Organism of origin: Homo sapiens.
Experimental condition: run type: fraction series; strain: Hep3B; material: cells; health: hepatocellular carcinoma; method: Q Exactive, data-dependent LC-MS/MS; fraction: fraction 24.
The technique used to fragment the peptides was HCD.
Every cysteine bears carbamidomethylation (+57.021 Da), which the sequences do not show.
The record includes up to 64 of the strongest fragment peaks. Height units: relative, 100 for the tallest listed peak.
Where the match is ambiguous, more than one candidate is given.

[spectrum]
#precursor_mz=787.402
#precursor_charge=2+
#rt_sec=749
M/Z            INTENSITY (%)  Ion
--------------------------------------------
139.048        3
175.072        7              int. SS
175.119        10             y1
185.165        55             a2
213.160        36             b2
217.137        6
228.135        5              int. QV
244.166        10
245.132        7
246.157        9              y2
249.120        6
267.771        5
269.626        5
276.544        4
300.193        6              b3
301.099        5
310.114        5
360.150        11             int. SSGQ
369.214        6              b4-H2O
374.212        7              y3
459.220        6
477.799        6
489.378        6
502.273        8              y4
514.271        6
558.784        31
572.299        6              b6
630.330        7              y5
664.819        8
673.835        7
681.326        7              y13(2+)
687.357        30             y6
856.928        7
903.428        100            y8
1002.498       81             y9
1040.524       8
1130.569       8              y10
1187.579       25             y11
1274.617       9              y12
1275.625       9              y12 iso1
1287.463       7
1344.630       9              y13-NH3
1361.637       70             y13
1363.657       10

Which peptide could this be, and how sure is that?
LVSSGQVDTGQQQAR (0.99)

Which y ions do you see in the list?
y1, y2, y3, y4, y5, y6, y8, y9, y10, y11, y12 and y13.

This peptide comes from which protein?
WD repeat-containing protein 62 (WDR62, O43379), residues 1433 to 1447.

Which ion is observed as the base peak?
The signal at m/z 903.428 corresponds to y8, namely the last 8 residues (DTGQQQAR), charge 1+.